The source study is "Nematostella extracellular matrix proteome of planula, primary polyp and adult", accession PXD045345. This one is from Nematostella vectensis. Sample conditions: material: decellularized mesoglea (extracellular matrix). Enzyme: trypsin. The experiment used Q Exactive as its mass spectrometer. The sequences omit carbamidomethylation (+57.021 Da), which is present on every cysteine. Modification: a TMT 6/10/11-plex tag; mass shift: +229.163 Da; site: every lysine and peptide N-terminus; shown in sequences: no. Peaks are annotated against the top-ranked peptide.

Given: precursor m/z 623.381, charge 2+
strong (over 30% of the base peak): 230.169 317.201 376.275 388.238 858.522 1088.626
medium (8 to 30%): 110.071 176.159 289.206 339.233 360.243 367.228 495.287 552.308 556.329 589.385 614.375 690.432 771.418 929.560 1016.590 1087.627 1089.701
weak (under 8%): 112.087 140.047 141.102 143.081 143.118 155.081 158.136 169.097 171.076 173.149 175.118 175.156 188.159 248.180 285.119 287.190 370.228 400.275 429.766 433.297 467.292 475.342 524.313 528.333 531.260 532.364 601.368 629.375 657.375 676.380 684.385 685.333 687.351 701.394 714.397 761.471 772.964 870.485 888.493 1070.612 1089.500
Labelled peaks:
* 141.102 = int(AP-28)
* 169.097 = int(AP)
* 230.169 = whole tag
* 289.206 = a(1)
* 317.201 = b(1)
* 360.243 = a(2)
* 370.228 = b(2)-18
* 376.275 = y(1)
* 388.238 = b(2)
* 429.766 = y(7)(2+)
* 475.342 = y(2)
* 528.333 = a(4)
* 532.364 = y(3)
* 556.329 = b(4)
* 589.385 = y(4)
* 614.375 = prec-18(2+)
* 657.375 = b(5)
* 690.432 = y(5)
* 714.397 = b(6)
* 761.471 = y(6)
* 771.418 = b(7)
* 858.522 = y(7)
* 870.485 = b(8)
* 929.560 = y(8)
Leading candidate: SAPATGGVK
Posterior probability: 0.99
Matched intensity: 55%
Bond coverage: 8 of 8